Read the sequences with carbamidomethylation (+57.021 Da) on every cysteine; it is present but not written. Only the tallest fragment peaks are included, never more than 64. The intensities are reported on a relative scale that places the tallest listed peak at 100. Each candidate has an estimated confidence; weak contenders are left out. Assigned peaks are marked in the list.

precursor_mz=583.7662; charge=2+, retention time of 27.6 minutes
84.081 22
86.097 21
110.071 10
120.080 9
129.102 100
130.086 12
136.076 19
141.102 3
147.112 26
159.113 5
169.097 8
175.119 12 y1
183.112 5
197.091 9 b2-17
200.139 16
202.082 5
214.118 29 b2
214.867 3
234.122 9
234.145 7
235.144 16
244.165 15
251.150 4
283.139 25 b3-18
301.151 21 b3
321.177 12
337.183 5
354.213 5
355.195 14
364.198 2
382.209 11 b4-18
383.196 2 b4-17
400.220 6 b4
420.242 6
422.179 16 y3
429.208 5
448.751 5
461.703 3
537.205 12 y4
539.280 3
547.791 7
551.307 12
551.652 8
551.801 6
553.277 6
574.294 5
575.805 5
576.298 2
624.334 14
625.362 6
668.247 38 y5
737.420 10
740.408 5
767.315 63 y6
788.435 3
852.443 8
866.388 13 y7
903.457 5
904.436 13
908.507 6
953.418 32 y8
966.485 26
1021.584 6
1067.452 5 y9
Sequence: VNSVVMDSCR (almost certain)
Mods: only the fixed ones
Calculated monoisotopic mass: 1165.5220 Da
Matched intensity: 36%
Backbone bonds with an ion: 8 of 9
Measured neutral mass: 1165.518 Da
Another precursor seems to contribute: AKNDLGFVSSK [z=2] - y1 147.112, b2 200.139, y2 234.145, y3 321.177, y4 420.242, b4 429.208, y6 624.334, y7 737.420, y8 852.443, y9 966.485

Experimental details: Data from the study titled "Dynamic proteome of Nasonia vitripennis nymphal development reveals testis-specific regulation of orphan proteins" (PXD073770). Sample organism: Nasonia vitripennis. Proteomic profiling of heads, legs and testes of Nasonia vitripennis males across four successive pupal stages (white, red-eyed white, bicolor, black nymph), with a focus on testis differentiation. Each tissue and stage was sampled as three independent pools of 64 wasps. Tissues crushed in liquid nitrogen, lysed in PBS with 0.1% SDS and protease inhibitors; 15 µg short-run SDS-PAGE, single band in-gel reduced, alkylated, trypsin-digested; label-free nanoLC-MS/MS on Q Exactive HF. Protease used: trypsin. Recorded on Q Exactive HF.